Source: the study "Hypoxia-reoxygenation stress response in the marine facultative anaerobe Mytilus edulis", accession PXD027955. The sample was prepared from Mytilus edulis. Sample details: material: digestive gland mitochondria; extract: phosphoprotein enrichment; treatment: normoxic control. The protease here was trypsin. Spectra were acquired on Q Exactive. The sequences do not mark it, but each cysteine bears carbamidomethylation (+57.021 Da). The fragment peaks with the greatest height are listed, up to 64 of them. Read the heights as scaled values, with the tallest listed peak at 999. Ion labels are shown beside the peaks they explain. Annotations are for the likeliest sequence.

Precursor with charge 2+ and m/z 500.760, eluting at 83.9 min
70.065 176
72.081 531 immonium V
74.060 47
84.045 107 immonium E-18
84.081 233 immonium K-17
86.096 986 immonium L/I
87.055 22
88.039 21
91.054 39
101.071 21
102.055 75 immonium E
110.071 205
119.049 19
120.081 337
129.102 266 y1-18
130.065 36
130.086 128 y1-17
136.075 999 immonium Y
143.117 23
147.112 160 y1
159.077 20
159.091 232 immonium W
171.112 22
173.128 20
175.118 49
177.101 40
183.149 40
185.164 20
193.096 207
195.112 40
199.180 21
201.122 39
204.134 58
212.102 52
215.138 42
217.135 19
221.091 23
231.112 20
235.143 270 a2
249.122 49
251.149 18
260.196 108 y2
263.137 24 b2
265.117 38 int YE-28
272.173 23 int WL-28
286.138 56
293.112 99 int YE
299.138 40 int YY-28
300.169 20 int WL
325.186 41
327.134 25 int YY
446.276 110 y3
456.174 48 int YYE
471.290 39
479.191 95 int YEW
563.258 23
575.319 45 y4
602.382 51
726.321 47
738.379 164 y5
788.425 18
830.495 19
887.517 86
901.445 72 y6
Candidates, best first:
  VYYEWLK (high, 99%)
PTMs: none
Formula: C51H69N9O12
Theoretical neutral mass: 999.5066 Da
Matched intensity: 70%
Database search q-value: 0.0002
Residues the ladder does not order: none